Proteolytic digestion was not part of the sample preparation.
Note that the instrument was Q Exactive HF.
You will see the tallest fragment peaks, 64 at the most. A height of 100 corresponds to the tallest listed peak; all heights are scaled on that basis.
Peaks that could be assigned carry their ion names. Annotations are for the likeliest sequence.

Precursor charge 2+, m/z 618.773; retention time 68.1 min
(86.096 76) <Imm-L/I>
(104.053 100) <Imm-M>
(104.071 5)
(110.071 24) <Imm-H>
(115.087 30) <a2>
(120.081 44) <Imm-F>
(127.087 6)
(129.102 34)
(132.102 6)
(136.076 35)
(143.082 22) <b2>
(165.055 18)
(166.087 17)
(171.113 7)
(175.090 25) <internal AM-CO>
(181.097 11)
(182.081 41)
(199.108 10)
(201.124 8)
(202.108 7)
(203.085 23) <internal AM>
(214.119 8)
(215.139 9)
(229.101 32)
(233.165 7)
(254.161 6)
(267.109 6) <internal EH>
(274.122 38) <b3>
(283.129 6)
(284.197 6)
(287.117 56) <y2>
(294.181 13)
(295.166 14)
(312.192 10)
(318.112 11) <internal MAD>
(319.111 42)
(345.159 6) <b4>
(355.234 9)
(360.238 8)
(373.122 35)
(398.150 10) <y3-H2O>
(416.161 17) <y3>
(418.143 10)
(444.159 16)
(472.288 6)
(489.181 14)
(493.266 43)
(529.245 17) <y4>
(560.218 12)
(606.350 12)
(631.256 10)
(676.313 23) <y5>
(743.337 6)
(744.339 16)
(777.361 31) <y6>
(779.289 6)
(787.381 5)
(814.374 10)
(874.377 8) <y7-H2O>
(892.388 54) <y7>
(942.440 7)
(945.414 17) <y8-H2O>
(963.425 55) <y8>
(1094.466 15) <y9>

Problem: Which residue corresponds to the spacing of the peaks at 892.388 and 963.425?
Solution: Gap of 71.037 observed, consistent with residue mass 71.037 for alanine (A).

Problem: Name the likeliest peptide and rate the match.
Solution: AAMADTFLEHM
Posterior probability: 99%